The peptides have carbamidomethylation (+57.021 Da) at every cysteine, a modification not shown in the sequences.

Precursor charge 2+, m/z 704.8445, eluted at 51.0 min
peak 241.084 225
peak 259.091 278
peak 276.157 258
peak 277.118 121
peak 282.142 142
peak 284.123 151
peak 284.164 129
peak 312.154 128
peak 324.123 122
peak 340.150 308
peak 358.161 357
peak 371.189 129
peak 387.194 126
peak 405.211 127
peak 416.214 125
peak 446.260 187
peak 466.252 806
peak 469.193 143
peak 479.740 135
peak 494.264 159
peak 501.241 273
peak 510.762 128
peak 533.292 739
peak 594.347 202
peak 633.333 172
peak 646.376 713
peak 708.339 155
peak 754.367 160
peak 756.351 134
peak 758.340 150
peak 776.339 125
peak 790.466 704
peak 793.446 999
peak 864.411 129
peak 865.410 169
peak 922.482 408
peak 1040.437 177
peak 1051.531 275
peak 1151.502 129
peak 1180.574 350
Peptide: EVEEEFLSAVEK (confident)
Formula: C62H97N13O24
Monoisotopic mass: 1407.6769 Da
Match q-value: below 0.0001
Observed mass: 1407.674 Da
Order taken from the database: E1-V2, A9-V10, E11-K12
What each peak is:
276.157  y2
446.260  y4
533.292  y5
646.376  y6
793.446  y7
922.482  y8
1051.531  y9
1180.574  y10
358.161  b3
340.150  b3-H2O
469.193  b4-H2O
241.084  int. EE-H2O
259.091  int. EE
277.118  int. EF

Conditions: The sample is from Arabidopsis thaliana. The sample: extract: IgG bead affinity purification, in-gel tryptic digest. Proteolysis was carried out with trypsin. The instrument in this experiment was maXis.